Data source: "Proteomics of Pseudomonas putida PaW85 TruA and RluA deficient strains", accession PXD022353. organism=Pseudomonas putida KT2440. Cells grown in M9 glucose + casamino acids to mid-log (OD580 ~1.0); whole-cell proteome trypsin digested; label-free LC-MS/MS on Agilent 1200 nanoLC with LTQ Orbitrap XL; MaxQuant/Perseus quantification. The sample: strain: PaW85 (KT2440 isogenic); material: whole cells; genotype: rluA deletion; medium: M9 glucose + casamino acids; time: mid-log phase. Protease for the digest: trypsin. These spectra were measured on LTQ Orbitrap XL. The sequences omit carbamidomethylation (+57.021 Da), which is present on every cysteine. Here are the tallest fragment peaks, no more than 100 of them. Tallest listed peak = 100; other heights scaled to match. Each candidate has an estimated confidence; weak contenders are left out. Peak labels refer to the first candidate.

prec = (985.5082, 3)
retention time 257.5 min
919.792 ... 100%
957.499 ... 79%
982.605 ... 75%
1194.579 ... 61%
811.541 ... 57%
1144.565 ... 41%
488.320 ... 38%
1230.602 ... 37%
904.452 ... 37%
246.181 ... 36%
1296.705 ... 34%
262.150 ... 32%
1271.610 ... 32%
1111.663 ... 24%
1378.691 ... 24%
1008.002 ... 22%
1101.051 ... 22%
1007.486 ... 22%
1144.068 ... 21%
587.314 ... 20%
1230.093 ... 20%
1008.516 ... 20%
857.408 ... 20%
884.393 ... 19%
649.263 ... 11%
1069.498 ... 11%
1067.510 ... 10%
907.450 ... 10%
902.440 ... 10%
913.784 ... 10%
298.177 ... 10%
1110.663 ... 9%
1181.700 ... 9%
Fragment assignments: y(21)++ at 1194.579 | y(20)++ isotope at 1144.565 | y(22)++ isotope at 1230.602 | y(2) at 246.181 | y(10) at 1271.610 | y(25)++ at 1378.691 | y(20)++ at 1144.068 | y(22)++ at 1230.093 | y(16)++ at 907.450 | int(PSL) at 298.177
Ranking:
  VVPSLATSWTVSADGLVYDFTLRDDVK	fairly confident, 90%
Chemical formula: C134H208N32O43
Error: -1.5 ppm
Intensity explained: 30%
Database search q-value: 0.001
Taxon: Pseudomonas putida
Precursor neutral mass: 2953.503 Da
Order not shown by the fragments: P3-L5, S8-V11, S12-V17, Y18-D25, V26-K27